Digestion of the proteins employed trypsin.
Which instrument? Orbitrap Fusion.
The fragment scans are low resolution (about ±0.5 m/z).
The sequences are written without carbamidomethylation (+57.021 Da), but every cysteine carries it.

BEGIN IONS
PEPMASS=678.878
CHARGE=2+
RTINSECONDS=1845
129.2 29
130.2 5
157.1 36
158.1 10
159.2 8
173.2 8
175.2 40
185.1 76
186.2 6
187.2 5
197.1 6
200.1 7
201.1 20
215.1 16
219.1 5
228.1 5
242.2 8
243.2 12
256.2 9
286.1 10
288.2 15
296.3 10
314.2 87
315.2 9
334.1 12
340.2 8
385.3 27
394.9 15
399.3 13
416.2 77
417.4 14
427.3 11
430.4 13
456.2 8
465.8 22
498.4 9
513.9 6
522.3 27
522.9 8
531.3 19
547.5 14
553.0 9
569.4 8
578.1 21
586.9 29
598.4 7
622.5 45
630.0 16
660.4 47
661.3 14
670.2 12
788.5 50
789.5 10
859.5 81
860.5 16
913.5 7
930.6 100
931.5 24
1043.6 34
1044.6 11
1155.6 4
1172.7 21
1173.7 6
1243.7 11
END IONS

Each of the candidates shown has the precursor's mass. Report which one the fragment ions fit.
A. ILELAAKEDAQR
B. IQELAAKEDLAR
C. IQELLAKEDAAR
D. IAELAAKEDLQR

Final answer: D, IAELAAKEDLQR. Matched b and y ion counts: 3 for A, 4 for B, 4 for C and 21 for D.

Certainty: near certain, 99%
Fragment ions:
- 930.6: y8
- 314.2: b3
- 859.5: y7
- 416.2: y3
- 185.1: b2
- 788.5: y6
- 660.4: y5
- 622.5: y11++
- 175.2: y1
- 157.1: a2 or y1-H2O
- 1043.6: y9
- 586.9: y10++
- 522.3: y9++
- 931.5: y8 isotope
- 465.8: y8++
- 1172.7: y10
- 531.3: y4
- 860.5: y7 isotope
- 394.9: y6++
- 661.3: y5 isotope
- 417.4: y3 isotope
- 399.3: a4 or y3-NH3
- 430.4: y7++
- 670.2: parent-H2O++
- 1243.7: y11
- 427.3: b4
- 1044.6: y9 isotope
- 286.1: a3 or y2-NH3
- 789.5: y6 isotope
- 296.3: b3-H2O
- 498.4: b5
- 569.4: b6
- 1173.7: y10 isotope
- 1155.6: y10-NH3